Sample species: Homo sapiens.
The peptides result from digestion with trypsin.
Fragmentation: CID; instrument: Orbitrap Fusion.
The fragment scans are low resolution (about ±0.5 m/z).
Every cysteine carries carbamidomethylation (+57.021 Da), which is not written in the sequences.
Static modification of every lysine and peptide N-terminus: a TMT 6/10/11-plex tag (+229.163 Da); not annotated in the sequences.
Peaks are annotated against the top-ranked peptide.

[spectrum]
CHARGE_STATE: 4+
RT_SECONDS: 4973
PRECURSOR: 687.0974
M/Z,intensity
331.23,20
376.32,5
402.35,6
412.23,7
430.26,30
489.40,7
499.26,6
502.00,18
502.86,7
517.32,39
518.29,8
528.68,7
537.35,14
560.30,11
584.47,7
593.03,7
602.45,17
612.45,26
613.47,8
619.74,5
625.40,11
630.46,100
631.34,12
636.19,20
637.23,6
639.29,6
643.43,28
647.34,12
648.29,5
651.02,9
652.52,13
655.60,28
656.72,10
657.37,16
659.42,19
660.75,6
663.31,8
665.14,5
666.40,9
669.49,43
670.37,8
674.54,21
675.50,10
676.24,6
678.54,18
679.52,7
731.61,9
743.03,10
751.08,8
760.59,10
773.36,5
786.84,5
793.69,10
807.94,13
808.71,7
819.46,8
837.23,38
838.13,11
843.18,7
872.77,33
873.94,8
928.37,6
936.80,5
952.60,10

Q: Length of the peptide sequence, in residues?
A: It contains 20 residues.

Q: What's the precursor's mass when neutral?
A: The calculation (m/z − 1.00728) × 4 returns 2744.360 Da.

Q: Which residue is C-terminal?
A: Lysine (K)

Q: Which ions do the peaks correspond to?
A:
mz,ion
376.32,y1
743.03,y10^2
793.69,y11^2
837.23,y12^2
872.77,y13^2
647.34,b4
760.59,y4 or b5
648.29,b4 isotope

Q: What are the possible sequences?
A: AVSCLNQASTTLHVNCSHCK (99%)

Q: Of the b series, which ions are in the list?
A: b4.